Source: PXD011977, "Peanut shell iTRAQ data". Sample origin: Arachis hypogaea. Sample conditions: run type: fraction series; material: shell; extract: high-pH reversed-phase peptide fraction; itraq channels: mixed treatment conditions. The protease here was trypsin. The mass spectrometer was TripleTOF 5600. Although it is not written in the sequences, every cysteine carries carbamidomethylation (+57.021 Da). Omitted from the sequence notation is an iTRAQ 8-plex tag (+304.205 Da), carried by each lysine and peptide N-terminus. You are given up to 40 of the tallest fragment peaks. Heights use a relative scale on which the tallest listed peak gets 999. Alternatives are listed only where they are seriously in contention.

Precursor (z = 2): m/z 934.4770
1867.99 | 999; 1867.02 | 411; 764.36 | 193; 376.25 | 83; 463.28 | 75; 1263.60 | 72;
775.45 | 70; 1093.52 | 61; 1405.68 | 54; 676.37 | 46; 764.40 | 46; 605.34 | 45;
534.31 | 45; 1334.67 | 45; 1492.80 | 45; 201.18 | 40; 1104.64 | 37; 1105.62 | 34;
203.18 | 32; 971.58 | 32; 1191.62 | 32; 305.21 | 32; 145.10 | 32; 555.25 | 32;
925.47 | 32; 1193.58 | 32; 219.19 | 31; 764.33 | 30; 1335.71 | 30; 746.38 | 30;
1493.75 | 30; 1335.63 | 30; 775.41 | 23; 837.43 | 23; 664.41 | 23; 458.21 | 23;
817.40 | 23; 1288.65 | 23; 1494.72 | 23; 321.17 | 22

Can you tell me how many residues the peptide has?
The peptide is 16 residues long.

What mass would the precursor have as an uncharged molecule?
1866.939 Da, from (m/z − 1.00728) × 2.

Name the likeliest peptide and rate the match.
{"ASAAAVTLDSPGANYR": "99%"}

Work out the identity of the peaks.
764.36 [y7]; 1093.52 [y10]; 1263.60 [y12]; 1334.67 [y13]; 1405.68 [y14]; 376.25 [b1]; 463.28 [b2]; 534.31 [b3]; 605.34 [b4]; 676.37 [b5]; 775.45 [b6]; 1104.64 [b9]; 1191.62 [b10]; 1288.65 [b11]; 746.38 [y7-H2O]; 971.58 [b8-H2O]; 925.47 [p-H2O^2+]; 305.21 [whole tag]

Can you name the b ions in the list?
b1, b2, b3, b4, b5, b6, b9, b10 and b11.

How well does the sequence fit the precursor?
Calculation gives m/z 934.4944, hence an error of -18.6 ppm.